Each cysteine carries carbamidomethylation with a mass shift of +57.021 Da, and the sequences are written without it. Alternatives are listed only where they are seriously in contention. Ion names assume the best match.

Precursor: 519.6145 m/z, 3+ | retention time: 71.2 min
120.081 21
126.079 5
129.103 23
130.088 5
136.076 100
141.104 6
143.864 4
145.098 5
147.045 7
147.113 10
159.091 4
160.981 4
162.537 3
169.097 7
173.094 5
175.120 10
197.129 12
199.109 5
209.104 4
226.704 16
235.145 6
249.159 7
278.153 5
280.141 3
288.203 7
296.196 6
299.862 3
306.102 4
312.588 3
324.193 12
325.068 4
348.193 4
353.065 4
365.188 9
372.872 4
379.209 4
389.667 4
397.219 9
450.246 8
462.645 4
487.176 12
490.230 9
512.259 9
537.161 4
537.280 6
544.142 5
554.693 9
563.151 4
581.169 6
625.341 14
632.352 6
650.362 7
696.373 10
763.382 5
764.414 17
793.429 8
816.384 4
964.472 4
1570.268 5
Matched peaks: 120.081 = imm F, 129.103 = y1-H2O+, 130.088 = y1-NH3+, 147.113 = y1+, 278.153 = y2+, 280.141 = internal AAH, 348.193 = internal LFS, 365.188 = y3+, 379.209 = b4+, 397.219 = y7++, 450.246 = b5+, 512.259 = y4+, 537.280 = b6+, 625.341 = y5+, 632.352 = b7-H2O+, 650.362 = b7+, 696.373 = y6+, 764.414 = b8+, 793.429 = y7+
Top hit: VAAHASLNPALFSMK [99%]
Modifications: none
Elemental formula: C70H113N19O19S
Calculated mass: 1555.8181 Da
Share of listed intensity explained: 35%
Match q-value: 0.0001
Protein: Bromodomain adjacent to zinc finger domain protein 2A (BAZ2A, Q9UIF9)
Position in protein: 1158-1172
Species: Homo sapiens
Measured neutral mass: 1555.822 Da
Stretches of unproven order: V1-H4

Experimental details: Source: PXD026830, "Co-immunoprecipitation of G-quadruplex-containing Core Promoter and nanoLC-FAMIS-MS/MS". In terms of species, the sample is from Homo sapiens. The study asks how G-quadruplex structures in core promoter DNA influence transcription by identifying nuclear proteins that bind a biotin-labeled G4-forming core promoter DNA. Pull-downs with HEK293T nuclear extract were done with or without the G4-stabilizing ligand TMPyP4 (20 µM). Sample details: strain: HEK293T; material: nuclear extract; extract: pull-down with biotinylated G4-containing core promoter DNA; treatment: vehicle (DMSO). Proteins were digested with trypsin. The instrument was Orbitrap Exploris 480, and the fragmentation method was HCD.